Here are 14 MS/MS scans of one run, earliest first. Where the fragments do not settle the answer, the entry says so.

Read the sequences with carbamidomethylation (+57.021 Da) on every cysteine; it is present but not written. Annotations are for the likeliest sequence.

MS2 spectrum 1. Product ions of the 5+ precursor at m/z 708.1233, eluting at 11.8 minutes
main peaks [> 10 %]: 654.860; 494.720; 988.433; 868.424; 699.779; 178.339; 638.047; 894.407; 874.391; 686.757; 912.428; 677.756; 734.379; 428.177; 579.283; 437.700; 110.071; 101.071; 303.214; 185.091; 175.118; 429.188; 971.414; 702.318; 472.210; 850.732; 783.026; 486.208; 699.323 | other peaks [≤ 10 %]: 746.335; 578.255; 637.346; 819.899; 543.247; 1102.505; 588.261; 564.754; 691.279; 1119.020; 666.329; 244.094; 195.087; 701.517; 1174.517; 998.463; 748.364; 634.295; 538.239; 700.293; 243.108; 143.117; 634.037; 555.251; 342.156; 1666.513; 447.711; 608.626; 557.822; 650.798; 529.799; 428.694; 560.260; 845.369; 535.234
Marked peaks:
101.071,imm Q
110.071,imm H
175.118,y1+
185.091,int PS
195.087,int HG
243.108,b3+
244.094,int QD
303.214,y2+
428.177,int PSQD
428.694,b9-H2O++
429.188,b9-NH3++
437.700,b9++
447.711,y7++
486.208,b10-NH3++
494.720,b10++
543.247,b11++
555.251,y9++
578.255,b12-NH3++
579.283,y16+++
588.261,b6+
650.798,b13++
734.379,y6+
746.335,b8+
819.899,y15++
868.424,y16++
874.391,b9+
894.407,y7+
971.414,b10-NH3+
988.433,b10+
1119.020,y21++
1174.517,y22-NH3++
Sequences that fit: {"GGQAHHGTQNPSQDQGNSPSGKGLSSQCSNTEKR": "very likely, 90%"}
PTMs: only the fixed ones; Calculated monoisotopic mass: 3535.5843 Da; Share of listed intensity explained: 50%; Precursor neutral mass: 3535.580 Da

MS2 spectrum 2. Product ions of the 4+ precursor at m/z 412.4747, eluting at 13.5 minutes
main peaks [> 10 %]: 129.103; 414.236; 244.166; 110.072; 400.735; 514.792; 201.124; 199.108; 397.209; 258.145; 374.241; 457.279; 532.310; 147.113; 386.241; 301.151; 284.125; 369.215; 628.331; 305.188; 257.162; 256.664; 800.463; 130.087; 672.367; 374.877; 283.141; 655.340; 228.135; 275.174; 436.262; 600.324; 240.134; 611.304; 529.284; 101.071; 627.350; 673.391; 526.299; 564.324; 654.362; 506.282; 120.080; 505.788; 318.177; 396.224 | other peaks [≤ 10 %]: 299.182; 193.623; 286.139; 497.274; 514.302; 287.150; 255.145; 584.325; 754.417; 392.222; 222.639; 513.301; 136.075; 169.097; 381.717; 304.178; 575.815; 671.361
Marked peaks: no ion series assigned
Sequences that fit: unassigned
Precursor neutral mass: 1645.870 Da

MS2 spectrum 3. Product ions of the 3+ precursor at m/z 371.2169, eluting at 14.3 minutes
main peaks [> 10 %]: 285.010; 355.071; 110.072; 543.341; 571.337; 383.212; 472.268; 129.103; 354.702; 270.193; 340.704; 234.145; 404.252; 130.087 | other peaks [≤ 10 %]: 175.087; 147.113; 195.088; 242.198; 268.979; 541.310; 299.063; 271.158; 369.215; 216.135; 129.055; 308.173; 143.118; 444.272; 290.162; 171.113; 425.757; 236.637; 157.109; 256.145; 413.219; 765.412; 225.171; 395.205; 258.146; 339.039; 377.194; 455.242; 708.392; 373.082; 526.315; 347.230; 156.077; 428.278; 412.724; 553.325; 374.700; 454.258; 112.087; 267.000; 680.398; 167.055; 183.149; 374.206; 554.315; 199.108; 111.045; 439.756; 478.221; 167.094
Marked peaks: no ion series assigned
Sequences that fit: none found
Precursor neutral mass: 1110.629 Da

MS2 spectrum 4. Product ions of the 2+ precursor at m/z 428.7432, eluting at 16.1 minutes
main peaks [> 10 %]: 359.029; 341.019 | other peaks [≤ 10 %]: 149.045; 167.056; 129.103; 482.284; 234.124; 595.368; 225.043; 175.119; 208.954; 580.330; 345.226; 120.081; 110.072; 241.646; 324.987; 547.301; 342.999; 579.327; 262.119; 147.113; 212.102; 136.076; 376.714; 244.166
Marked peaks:
110.072,imm H
120.081,imm F
175.119,y1+
234.124,a2+
241.646,y4++
262.119,b2+
345.226,y3+
482.284,y4+
595.368,y5+
Sequences that fit: {"NFIHGLR": "very likely, 90%"}
PTMs: none; Calculated monoisotopic mass: 855.4715 Da; Share of listed intensity explained: 15%; Precursor neutral mass: 855.472 Da

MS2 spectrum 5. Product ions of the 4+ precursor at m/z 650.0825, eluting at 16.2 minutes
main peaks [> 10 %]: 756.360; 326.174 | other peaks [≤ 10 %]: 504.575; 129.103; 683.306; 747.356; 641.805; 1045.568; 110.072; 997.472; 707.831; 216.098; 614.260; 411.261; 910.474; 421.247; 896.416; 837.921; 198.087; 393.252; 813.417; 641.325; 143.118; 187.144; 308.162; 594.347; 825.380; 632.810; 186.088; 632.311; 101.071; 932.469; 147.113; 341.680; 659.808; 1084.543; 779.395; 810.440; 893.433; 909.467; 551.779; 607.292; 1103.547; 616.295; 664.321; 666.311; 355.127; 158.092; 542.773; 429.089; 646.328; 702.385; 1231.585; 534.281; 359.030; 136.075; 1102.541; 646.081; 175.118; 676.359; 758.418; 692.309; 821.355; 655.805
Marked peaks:
101.071,imm Q
110.072,imm H
136.075,imm Y
158.092,y1-NH3+
175.118,y1+
341.680,b6++
534.281,b10++
607.292,y12-H2O++
616.295,y12++
659.808,y13++
779.395,b23+++
825.380,y8+
837.921,y17++
893.433,y18-NH3++
896.416,y9+
997.472,y10+
1231.585,y12+
Sequences that fit: {"KESIHSIQGSIVSPHTAATNGGYSR": "very likely, 90%"}
PTMs: none; Calculated monoisotopic mass: 2596.2994 Da; Share of listed intensity explained: 17%; Precursor neutral mass: 2596.301 Da

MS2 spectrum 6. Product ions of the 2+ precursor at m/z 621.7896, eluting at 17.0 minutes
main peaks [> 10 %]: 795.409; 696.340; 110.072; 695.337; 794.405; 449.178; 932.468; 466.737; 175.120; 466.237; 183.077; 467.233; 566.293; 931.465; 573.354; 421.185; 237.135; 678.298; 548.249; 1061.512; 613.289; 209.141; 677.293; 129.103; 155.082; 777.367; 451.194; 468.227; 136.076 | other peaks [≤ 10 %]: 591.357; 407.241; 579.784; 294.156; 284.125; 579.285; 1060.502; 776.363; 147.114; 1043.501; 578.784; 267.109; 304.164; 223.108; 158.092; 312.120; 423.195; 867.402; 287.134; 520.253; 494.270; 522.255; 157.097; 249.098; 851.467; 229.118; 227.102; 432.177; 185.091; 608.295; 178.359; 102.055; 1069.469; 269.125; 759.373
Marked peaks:
102.055,imm E
136.076,imm Y
158.092,y1-NH3+
175.120,y1+
284.125,b3-H2O+
449.178,b4+
548.249,b5+
566.293,y4+
613.289,b6-CH4SO+
677.293,b6+
678.298,y5-NH3+
695.337,y5+
777.367,y6-NH3+
794.405,y6+
Sequences that fit: {"VSDM[Oxidation]VEDLYR": "very likely, 90%"}
PTMs: oxidation on M4; Calculated monoisotopic mass: 1241.5598 Da; Share of listed intensity explained: 31%; Precursor neutral mass: 1241.565 Da

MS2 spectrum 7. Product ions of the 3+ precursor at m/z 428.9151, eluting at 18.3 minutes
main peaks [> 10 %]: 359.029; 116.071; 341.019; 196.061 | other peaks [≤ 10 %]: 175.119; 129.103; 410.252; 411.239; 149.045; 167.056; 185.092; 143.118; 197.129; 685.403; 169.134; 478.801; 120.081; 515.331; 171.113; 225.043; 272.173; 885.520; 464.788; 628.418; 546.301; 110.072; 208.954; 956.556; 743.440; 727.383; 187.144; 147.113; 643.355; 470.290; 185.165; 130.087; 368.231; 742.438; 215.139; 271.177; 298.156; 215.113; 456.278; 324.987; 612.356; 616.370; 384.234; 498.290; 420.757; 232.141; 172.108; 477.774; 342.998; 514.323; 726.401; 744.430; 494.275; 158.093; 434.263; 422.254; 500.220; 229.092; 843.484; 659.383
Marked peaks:
116.071,y1+
158.093,b2++
298.156,b2-NH3+
410.252,b3-H2O+
411.239,b3-NH3+
434.263,b7-H2O++
885.520,b7+
Sequences that fit: {"KWIKDTIVANP": "very likely, 90%"}
PTMs: none; Calculated monoisotopic mass: 1283.7238 Da; Share of listed intensity explained: 15%; Precursor neutral mass: 1283.723 Da

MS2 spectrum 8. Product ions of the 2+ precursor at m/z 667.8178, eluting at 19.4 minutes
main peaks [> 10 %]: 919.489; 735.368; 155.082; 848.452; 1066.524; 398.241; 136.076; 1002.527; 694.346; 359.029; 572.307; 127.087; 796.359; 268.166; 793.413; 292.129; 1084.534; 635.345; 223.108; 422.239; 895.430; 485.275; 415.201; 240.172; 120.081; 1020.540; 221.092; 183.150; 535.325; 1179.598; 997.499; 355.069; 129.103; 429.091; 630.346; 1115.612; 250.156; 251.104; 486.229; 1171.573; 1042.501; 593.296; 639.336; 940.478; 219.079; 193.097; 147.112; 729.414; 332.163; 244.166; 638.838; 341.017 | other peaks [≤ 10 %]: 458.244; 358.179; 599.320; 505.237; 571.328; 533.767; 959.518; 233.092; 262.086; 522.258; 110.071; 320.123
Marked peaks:
120.081,imm F
129.103,y1-H2O+
136.076,imm Y
147.112,y1+
223.108,a2+
233.092,b2-H2O+
251.104,b2+
292.129,int SGF
320.123,b3-H2O+
505.237,y4-NH3+
522.258,y4+
533.767,y10-H2O++
593.296,y5+
630.346,y6-CH4SO+
694.346,y6+
729.414,y7-CH4SO+
793.413,y7+
940.478,y8+
997.499,y9+
1020.540,y10-CH4SO+
1066.524,y10-H2O+
1084.534,y10+
1171.573,y11+
Sequences that fit: {"YSSGFVTADM[Oxidation]IK": "near certain, 99%"}
PTMs: oxidation on M10; Calculated monoisotopic mass: 1333.6224 Da; Share of listed intensity explained: 31%; Precursor neutral mass: 1333.621 Da
Likely interfering peptide: GPIM[Oxidation]ALYSSPGPK (2+), giving b2+ 155.082, y2+ 244.166, b3+ 268.166, y4+ 398.241, b4+ 415.201, y5+ 485.275, y6+ 572.307, b6+ 599.320, y7+ 735.368, y8+ 848.452, y9+ 919.489

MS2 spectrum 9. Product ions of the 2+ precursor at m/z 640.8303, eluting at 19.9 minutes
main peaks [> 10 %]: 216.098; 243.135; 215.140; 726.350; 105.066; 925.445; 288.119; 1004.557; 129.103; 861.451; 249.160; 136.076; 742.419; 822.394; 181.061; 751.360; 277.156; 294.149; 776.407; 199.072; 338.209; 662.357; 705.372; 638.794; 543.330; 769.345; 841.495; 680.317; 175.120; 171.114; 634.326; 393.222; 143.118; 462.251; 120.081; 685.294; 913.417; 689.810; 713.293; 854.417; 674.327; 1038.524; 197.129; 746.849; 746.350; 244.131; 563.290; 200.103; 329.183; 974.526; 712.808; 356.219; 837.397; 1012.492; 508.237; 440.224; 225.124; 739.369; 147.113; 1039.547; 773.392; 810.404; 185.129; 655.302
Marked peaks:
120.081,imm F
129.103,y1-H2O+
147.113,y1+
215.140,a2+
225.124,b2-H2O+
243.135,b2+
294.149,y2+
338.209,b3-H2O+
356.219,b3+
393.222,y3+
662.357,y6-CH4SO+
726.350,y6+
837.397,y7-NH3+
854.417,y7+
861.451,y8-CH4SO+
925.445,y8+
974.526,y9-CH4SO+
1038.524,y9+
Sequences that fit: {"ELIAQGEFVM[Oxidation]K": "near certain, 99%"}
PTMs: oxidation on M10; Calculated monoisotopic mass: 1279.6482 Da; Share of listed intensity explained: 34%; Precursor neutral mass: 1279.646 Da

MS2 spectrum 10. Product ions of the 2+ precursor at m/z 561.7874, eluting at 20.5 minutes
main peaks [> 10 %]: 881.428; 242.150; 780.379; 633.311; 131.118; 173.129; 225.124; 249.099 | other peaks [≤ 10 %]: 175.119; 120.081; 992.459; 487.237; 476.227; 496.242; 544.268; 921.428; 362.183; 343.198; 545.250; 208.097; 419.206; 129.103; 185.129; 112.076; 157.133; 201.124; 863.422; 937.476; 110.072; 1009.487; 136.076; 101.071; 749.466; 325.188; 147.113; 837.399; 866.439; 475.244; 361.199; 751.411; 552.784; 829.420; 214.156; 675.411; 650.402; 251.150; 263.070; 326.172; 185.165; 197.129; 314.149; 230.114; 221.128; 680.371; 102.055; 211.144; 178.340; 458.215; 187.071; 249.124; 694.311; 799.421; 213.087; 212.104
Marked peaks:
101.071,imm Q
120.081,imm F
175.119,y1+
212.104,int QT-H2O
214.156,a2+
221.128,int TF-CO
225.124,b2-NH3+
230.114,int QT
242.150,b2+
249.124,int TF
325.188,b3-H2O+
326.172,b3-NH3+
343.198,b3+
361.199,y2+
458.215,y3-NH3+
475.244,y3+
496.242,y8-H2O++
545.250,y4-NH3+
552.784,parent-H2O++
633.311,y5+
780.379,y6+
863.422,y7-H2O+
881.428,y7+
992.459,y8-NH3+
1009.487,y8+
Sequences that fit: {"LQTFASNWR": "near certain, 99%"}
PTMs: none; Calculated monoisotopic mass: 1121.5618 Da; Share of listed intensity explained: 60%; Precursor neutral mass: 1121.560 Da

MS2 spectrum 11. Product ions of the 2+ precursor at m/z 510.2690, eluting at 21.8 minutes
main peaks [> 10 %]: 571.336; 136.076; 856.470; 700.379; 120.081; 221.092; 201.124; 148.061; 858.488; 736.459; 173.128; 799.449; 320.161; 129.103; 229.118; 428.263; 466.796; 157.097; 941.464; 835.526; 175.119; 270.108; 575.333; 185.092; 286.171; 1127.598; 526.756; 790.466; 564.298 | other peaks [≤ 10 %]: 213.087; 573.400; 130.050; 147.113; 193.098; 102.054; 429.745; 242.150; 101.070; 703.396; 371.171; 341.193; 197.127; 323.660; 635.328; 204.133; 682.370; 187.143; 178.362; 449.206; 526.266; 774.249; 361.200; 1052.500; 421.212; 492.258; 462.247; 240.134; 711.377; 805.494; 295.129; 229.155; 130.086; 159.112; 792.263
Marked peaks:
102.054,imm E
129.103,int GV-CO
136.076,imm Y
157.097,int GV
175.119,y1+
193.098,a2+
201.124,int VE-CO
221.092,b2+
229.118,int VE
286.171,y4++
320.161,b3+
361.200,y2+
421.212,a4+
449.206,b4+
526.266,int EPLW
571.336,y4+
682.370,y5-H2O+
700.379,y5+
799.449,y6+
856.470,y7+
Sequences that fit: {"YGVEPLWR": "near certain, 99%"}
PTMs: none; Calculated monoisotopic mass: 1018.5236 Da; Share of listed intensity explained: 52%; Precursor neutral mass: 1018.523 Da

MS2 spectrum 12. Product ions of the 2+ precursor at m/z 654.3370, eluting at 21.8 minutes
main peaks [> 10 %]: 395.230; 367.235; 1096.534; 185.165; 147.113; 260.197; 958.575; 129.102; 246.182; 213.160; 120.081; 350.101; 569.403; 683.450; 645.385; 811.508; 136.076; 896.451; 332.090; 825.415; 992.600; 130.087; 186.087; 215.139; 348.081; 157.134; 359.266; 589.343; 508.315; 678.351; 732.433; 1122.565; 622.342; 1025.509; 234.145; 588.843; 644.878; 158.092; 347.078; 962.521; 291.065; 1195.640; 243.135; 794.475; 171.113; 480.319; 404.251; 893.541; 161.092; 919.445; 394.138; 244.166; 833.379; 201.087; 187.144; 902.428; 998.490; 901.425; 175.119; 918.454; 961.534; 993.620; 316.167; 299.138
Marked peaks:
120.081,imm F
129.102,y1-H2O+
130.087,y1-NH3+
147.113,y1+
246.182,y2+
332.090,b3-H2O+
350.101,b3+
359.266,y3+
569.403,y5+
622.342,parent-CH4SO++
683.450,y6+
794.475,y7-NH3+
811.508,y7+
958.575,y8+
998.490,b9-CH4SO+
Sequences that fit: {"DSM[Oxidation]FQNPLIVK": "near certain, 99%"}
PTMs: oxidation on M3; Calculated monoisotopic mass: 1306.6591 Da; Share of listed intensity explained: 31%; Precursor neutral mass: 1306.659 Da

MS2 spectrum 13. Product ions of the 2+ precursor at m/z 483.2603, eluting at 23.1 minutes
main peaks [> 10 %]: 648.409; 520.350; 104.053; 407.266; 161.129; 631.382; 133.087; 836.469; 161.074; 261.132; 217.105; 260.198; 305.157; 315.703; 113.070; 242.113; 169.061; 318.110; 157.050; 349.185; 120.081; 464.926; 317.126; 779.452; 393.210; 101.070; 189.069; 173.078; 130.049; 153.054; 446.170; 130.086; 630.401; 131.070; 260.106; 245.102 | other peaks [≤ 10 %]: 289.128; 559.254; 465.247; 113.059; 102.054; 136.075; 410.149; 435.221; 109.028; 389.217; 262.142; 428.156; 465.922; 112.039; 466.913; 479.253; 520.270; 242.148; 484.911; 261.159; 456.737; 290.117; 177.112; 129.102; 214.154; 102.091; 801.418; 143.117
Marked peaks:
102.054,a1+
104.053,imm M
129.102,y1-H2O+
130.086,y1-NH3+
169.061,b2-H2O+
260.198,y2+
290.117,a3+
318.110,b3+
389.217,int LM[Oxidation]K
631.382,y5-NH3+
648.409,y5+
779.452,y6+
836.469,y7+
Sequences that fit: {"EGMLM[Oxidation]KIK": "very likely, 95%"}
PTMs: oxidation on M5; Calculated monoisotopic mass: 964.5086 Da; Share of listed intensity explained: 32%; Precursor neutral mass: 964.506 Da

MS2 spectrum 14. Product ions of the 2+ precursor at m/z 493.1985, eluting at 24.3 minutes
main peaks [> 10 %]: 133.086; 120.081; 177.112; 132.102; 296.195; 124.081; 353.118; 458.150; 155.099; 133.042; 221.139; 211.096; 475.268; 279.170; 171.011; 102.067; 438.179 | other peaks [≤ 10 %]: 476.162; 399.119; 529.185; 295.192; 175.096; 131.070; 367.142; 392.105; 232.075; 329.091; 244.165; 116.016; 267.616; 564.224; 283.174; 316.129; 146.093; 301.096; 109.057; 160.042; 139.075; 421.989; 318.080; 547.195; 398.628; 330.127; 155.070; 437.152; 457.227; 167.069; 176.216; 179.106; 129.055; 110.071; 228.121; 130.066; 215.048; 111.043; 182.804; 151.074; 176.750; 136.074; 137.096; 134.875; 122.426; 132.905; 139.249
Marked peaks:
120.081,imm F
132.102,y1+
133.042,imm C(cam)
279.170,y2+
316.129,b2+
392.105,int CAC
458.150,b3-H2O+
476.162,b3+
529.185,b4-H2O+
547.195,b4+
Sequences that fit: {"EWCACFL": "very likely, 95%"}
PTMs: only the fixed ones; Calculated monoisotopic mass: 984.3834 Da; Share of listed intensity explained: 24%; Precursor neutral mass: 984.382 Da

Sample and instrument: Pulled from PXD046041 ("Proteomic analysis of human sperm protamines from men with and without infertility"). Material from Homo sapiens was analysed. Sample details: material: sperm; extract: acid-extracted protamines, gel bands of protamine 1 and 2. Cleavage enzyme: trypsin. MS instrument: Orbitrap Fusion Lumos.